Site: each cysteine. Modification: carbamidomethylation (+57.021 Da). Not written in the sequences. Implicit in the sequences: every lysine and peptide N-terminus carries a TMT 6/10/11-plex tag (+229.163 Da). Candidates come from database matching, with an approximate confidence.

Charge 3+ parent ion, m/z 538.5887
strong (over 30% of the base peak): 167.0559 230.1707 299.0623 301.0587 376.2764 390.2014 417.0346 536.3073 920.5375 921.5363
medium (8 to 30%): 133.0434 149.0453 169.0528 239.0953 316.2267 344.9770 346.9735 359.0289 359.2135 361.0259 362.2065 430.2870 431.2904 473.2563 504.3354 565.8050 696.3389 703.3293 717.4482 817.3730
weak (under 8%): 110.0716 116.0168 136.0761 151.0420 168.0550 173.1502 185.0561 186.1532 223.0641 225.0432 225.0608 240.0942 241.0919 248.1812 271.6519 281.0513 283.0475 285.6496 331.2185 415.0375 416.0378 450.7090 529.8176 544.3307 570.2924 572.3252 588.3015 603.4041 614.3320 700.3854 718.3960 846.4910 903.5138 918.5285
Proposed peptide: CPTN(+0.98)NTCCK, good, 95%
Modified residues: deamidation on N4
Error: +1.8 ppm
Intensity explained: 25%
Bonds covered: 7 of 8
Protein's organism: Mus musculus
Precursor neutral mass: 1612.744 Da
Order taken from the database: P2-T3
Identified fragments: immonium C(cam) 133.0434 | cleaved tag 230.1707 | a1 362.2065 | y1 376.2764 | b1 390.2014 | y2 536.3073 | b3-H2O 570.2924 | b3 588.3015 | y3 696.3389 | b4 703.3293 | b5 817.3730

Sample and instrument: The sample material stems from Mus musculus. Conditions of this sample: strain: C57BL/6J; material: pancreatic islets.